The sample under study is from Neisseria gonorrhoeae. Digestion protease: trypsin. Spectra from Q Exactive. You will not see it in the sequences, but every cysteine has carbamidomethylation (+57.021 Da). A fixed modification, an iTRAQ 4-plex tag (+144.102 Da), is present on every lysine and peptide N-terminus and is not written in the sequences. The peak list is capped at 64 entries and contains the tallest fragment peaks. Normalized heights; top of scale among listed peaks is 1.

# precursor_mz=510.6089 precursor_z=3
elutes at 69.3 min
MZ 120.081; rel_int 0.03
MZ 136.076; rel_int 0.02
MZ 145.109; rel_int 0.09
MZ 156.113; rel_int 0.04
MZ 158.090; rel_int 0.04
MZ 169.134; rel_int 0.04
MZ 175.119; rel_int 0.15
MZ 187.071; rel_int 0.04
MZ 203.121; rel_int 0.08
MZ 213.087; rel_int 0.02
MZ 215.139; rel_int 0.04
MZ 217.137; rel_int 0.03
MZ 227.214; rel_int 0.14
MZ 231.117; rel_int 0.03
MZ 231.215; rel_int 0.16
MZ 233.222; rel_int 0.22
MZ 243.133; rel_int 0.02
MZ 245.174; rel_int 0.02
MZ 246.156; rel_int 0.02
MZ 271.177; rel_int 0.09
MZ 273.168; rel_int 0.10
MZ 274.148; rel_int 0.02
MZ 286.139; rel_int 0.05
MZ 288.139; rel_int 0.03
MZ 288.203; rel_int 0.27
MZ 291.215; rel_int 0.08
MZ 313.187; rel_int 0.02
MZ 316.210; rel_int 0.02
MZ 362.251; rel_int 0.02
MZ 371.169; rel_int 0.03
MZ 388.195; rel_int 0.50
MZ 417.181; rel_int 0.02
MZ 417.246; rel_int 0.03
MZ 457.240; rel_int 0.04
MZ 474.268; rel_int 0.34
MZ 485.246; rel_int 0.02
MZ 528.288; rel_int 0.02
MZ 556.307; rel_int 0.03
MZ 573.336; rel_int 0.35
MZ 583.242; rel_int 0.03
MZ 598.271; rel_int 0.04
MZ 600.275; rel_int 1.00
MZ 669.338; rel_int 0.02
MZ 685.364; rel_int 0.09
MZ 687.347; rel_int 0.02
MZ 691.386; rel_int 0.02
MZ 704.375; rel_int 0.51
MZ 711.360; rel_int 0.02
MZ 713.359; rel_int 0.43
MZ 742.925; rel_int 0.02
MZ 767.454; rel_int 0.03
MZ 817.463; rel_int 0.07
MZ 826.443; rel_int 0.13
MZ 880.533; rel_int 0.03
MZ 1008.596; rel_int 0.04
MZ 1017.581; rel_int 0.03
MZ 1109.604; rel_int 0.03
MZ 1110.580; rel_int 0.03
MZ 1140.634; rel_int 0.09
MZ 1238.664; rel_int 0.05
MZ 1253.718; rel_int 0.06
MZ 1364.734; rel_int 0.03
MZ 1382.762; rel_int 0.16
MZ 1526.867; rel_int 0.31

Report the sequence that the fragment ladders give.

The neutral mass calculated from the precursor m/z 510.6089 and charge 3+ is 1528.805 Da.

Reading from the C-terminal end, the y series starts at water plus a proton (19.018):
y1 175.119: +156.101 = R
y2 288.203: +113.084 = L/I
y3 417.246: +129.043 = E
y4 474.268: +57.022 = G
y5 573.336: +99.068 = V
y6 704.375: +131.039 = M
y7 817.463: +113.088 = L/I
Mass difference, last y ion to MH+: 712.35 = an open gap

b ions, from the N-terminus, starting at a proton (1.007):
b1 273.168: +272.161 = Q with the terminal +144.10
b2 388.195: +115.027 = D
b3 485.246: +97.051 = P
b4 600.275: +115.029 = D
b5 713.359: +113.084 = L/I
b6 826.443: +113.084 = L/I

QDPDIIMVGEIR, calculated mass 1528.804 Da, is the peptide that was matched. The mass differences alone cannot distinguish L from I.

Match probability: 99%
Fragment ions: 175.119: y1, 288.203: y2, 417.246: y3, 474.268: y4, 573.336: y5, 704.375: y6, 817.463: y7, 273.168: b1, 388.195: b2, 485.246: b3, 600.275: b4, 713.359: b5, 826.443: b6, 158.090: y1-NH3, 271.177: y2-NH3, 457.240: y4-NH3, 556.307: y5-NH3, 687.347: y6-NH3, 371.169: b2-NH3, 583.242: b4-NH3, 245.174: a1, 685.364: a5, 187.071: int(GE), 203.121: int(MV-CO), 213.087: int(DP), 215.139: int(EI-CO), 231.117: int(MV), 243.133: int(EI), 286.139: int(VGE), 288.139: int(MVG), 417.181: int(MVGE), 145.109: tag ion